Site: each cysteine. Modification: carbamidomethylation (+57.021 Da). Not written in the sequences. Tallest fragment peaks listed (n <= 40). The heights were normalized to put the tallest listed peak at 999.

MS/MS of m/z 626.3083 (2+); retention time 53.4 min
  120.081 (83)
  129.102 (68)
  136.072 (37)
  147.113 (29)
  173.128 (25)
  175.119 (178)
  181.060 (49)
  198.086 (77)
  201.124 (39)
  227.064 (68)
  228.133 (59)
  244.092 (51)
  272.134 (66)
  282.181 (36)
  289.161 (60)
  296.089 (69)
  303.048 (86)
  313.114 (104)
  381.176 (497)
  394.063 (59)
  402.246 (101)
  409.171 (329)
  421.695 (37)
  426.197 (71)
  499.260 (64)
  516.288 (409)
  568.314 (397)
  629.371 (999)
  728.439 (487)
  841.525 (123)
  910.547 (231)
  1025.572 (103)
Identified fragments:
175.119,y1
289.161,y2
402.246,y3
516.288,y4
629.371,y5
728.439,y6
841.525,y7
244.092,b2
272.134,y2-NH3
499.260,y4-NH3
910.547,y8-H3PO4
1025.572,y9-H3PO4
227.064,b2-NH3
313.114,b3-H3PO4
394.063,b3-NH3
426.197,b4-H3PO4
228.133,int(IN)
Peptide call: QDS(ph)LVINLNR
P(correct): 0.99
Modifications: phosphorylation on S3; Formula: C49H87N16O20P; Precursor error: +0.0 ppm; Explained intensity: 63%; Precursor neutral mass: 1250.602 Da; Stretches of unproven order: Q1-D2

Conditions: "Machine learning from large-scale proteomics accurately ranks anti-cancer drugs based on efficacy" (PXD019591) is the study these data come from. Species of origin: Homo sapiens. Sample conditions: material: cancer cell line. Digested with trypsin. Acquired on Q Exactive Plus.